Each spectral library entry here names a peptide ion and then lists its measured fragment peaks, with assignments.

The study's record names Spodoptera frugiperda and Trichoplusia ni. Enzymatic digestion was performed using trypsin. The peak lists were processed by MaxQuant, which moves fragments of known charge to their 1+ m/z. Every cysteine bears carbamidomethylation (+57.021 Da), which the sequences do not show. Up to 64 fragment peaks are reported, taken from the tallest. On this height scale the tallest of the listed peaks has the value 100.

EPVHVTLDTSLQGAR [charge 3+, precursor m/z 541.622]
110.0716 23 Imm-H
115.0869 6
116.0709 4
120.0810 10
129.1024 9
136.0758 17
147.1129 5
153.0659 5
158.0924 14 y(1)-NH3
171.0765 10 int(TS-H2O)
173.1285 19 int(VT-CO)
175.1191 37 y(1)
181.0969 5
187.1441 6 int(TL-CO)
189.0870 7 int(TS)
199.0714 7 int(DT-H2O)
201.1233 8 int(VT)
204.1342 4
207.1161 8
207.6069 5 y(4)-NH3^2+
209.1398 9 int(VH-CO)
215.1387 4 int(TL)
217.0818 5 int(DT)
229.1190 7 int(LD)
237.1350 12 int(VH)
242.1498 6 int(LQ)
246.1564 5 y(2)
268.0935 5
268.1401 5
286.1509 8 y(3)-NH3
303.1776 61 y(3)
351.2034 4
396.1983 4
397.1840 4
413.2260 13 y(4)-H2O
414.2090 29 y(4)-NH3
417.2248 16
431.2365 100 y(4)
445.2196 43 b(4)-H2O
463.2325 5 b(4)
516.2932 25
544.3182 57 y(5)
562.2981 5 b(5)
566.2941 7
601.3103 6
617.3442 4
627.3245 46
631.3522 41 y(6)
645.3351 48 b(6)-H2O
712.4137 5
714.3865 6 y(7)-H2O
732.3993 21 y(7)
740.4088 13
758.4200 13 b(7)-H2O
847.4267 13 y(8)
873.4452 25 b(8)-H2O
891.4549 4 b(8)
956.4820 10
974.4946 6 b(9)-H2O
999.4944 4
1015.5202 4
1025.5042 15
1043.5168 16
1061.5305 6 b(10)-H2O
Match probability: 99%

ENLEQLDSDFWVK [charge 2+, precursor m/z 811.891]
110.0716 21
120.0810 54 Imm-F
129.1024 24 y(1)-H2O
130.0863 18 y(1)-NH3
136.0757 74
147.1129 32 y(1)
159.0918 12 Imm-W
172.0715 11
174.0567 8
175.1191 28
183.1491 14
197.1286 8
199.0712 8
200.1392 12
201.1230 12
211.1434 8
215.1391 10
226.0822 27 b(2)-H2O
228.1343 14
229.1176 10
233.1651 12
237.0874 8
240.0974 11
243.1331 15
244.0927 45 b(2)
244.1286 8
246.1810 14 y(2)
249.1598 54
277.1548 27
285.1563 26
286.1797 9
294.1449 19
311.1717 18
317.2217 7
339.1662 20 b(3)-H2O
343.1612 14
353.2186 8
357.1763 12 b(3)
375.2365 13
403.1979 18
404.1121 12
414.1984 23
431.1902 9
432.2608 15 y(3)
448.2171 8
516.2820 16
526.2289 26
545.3416 24
579.3311 13 y(4)
674.3859 17
749.3834 12
773.4546 11
781.3889 13 y(6)
842.4735 100
896.4128 13 y(7)
897.4350 14
955.5565 62
1009.4966 14 y(8)
1021.5813 29
1068.6428 18
1120.5333 11 y(9)-NH3
1137.5612 10 y(9)
1239.7043 38
1362.6241 8
Match probability: 99%

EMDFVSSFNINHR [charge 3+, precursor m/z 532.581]
110.0715 12 Imm-H
120.0809 100 Imm-F
129.0658 4
129.1023 8
130.0863 5
136.0756 5
147.0763 5 int(SS-CO)
147.1127 10
157.1334 5
159.1124 4 int(VS-CO)
167.0814 43
172.0391 4
175.0712 3 int(SS)
175.1188 27 y(1)
185.0919 20
187.1077 5 int(VS)
188.0738 6
197.1283 4
201.1230 3
207.1126 8 int(SF-CO)
209.1395 5
215.0847 10
219.1489 10
233.0952 19 a(2)
235.1076 32 int(SF)
237.1344 6
243.0796 12 b(2)-H2O
243.1111 3
246.1812 4
247.0744 3 int(MD)
260.1964 5
261.0903 6 b(2)
262.1399 4
263.1026 18 int(DF)
304.1288 3
304.1615 3
312.1775 8 y(2)
318.1919 3
336.2022 4
358.1053 11 b(3)-H2O
361.2077 4
409.1935 4 y(3)-NH3
415.1272 4
426.2206 18 y(3)
435.2710 3
451.2297 4
466.2282 4
479.2361 4 int(NINH)
539.3030 14 y(4)
563.3307 3
636.3196 4 y(5)-NH3
648.3365 4
653.3468 26 y(5)
666.4078 4
676.4155 4
694.4031 18
800.4142 21 y(6)
804.4681 9
887.4471 19 y(7)
933.5105 5
952.4518 5
957.4539 4 y(8)-NH3
974.4788 41 y(8)
1073.5471 7 y(9)
Match probability: 99%

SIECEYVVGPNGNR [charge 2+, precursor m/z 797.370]
129.0659 7
129.1022 9
133.0431 6 Imm-C(cam)
136.0758 7 Imm-Y
158.0924 6 y(1)-NH3
173.1286 56 a(2)
175.1190 55 y(1)
196.1447 4
197.1287 6
199.0711 5
201.1234 26 b(2)
214.1549 12
228.1345 5
242.1499 5
257.1611 6
261.1559 4
262.0857 5 int(EC-CO)
272.0701 15 int(EC-H2O)
272.1350 4 y(2)-NH3
289.1619 22 y(2)
290.0802 25 int(EC)
299.1718 10
312.1559 4 b(3)-H2O
328.1981 8
330.1658 9 b(3)
341.2180 13
346.1851 6 y(3)
398.2393 7
401.1127 15 int(ECE-H2O)
403.2065 5
412.2556 13
419.1228 9 int(ECE)
426.3086 7
438.1901 4
453.1440 14 int(CEY)
454.3025 4
497.3457 6
511.3243 7
523.2867 4
525.3405 6
551.2836 5
555.3284 5
557.2801 20 y(5)
564.1747 5
575.2497 5
597.2740 13 y(6)-NH3
614.3004 100 y(6)
624.4075 5
696.3444 5 y(7)-NH3
703.3115 7
713.3688 71 y(7)
763.4844 9
780.5186 6
781.4936 15
802.3792 9
812.4372 35 y(8)
975.5002 37 y(9)
1029.5043 5
1104.5416 19 y(10)
1255.6034 13
1264.5735 17 y(11)
1335.6202 5
1352.6548 63
1393.6130 12 y(12)
Match probability: 99%

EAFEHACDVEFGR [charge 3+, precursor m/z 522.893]
110.0716 100 Imm-H
120.0810 68 Imm-F
129.1024 32
130.0865 9
131.0816 8
133.0431 7 Imm-C(cam)
136.0758 43
147.1129 14
155.0815 17
157.1335 14
158.0924 14 y(1)-NH3
159.0766 14
173.0922 12 a(2)
175.1190 67 y(1)
185.1288 7
185.1649 24
199.1806 73
201.1234 14
217.1336 19
226.1184 9
227.1754 10
232.1404 25 y(2)
235.1438 10
237.1350 11
239.1141 8
245.1286 16
249.0977 10
254.1495 10
261.1537 29
267.1088 21
358.2116 7
372.1885 9
379.2088 31 y(3)
395.2041 11
457.2154 8
458.2727 24
490.2375 10 y(4)-H2O
508.2505 34 y(4)
553.2599 22
558.2599 11
568.2483 8
586.2579 42
596.2465 13 b(5)-H2O
607.3188 8 y(5)
657.2982 14
667.2722 9
670.7855 9
671.3466 15
685.3468 11
699.3416 11
737.3847 8
784.4691 11
817.3280 41
828.3874 12
831.4659 22
899.4205 8
928.3530 8
942.3393 17 b(8)-H2O
946.3652 53
953.4117 9 y(8)
1043.5216 12
1045.5450 7
1083.4309 89
1182.5007 11
Match probability: 99%

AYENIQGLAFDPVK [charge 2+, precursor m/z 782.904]
110.0717 28
120.0811 26 Imm-F
129.1025 23 y(1)-H2O
130.0865 16 y(1)-NH3
136.0758 100 Imm-Y
141.0659 8
147.1129 39 y(1)
159.1128 7
169.0610 13
169.1337 13
173.1286 8
175.1192 16
187.1078 17
197.1286 14
200.1394 14
201.1236 10
207.1129 72 a(2)
226.0825 11
228.1344 14
235.1078 37 b(2)
235.1428 7
240.1343 8
242.1504 8 int(GLA)
244.0929 19
246.1815 6 y(2)
258.1087 8
275.1737 8
278.1143 27
284.0881 70
293.1123 11
294.1820 26
299.1723 10 int(IQG)
302.0982 53
327.2040 9
339.1670 7
343.2340 75 y(3)
353.1820 8
355.1623 56
364.1498 9 b(3)
373.1710 20
383.1556 19
391.1978 13
395.2309 18 y(7)^2+
407.1519 6
433.1707 7
458.2630 12 y(4)
478.1922 7 b(4)
482.2625 17
570.2976 18
605.3329 9 y(5)
614.2937 10
628.3402 12
670.3411 9
671.3438 15
672.3464 24
676.3667 14 y(6)
770.4113 11
771.4152 21
846.4734 26 y(8)
884.4995 11
957.5065 16 y(9)-NH3
974.5278 9 y(9)
998.5410 24
1161.6049 20
Match probability: 99%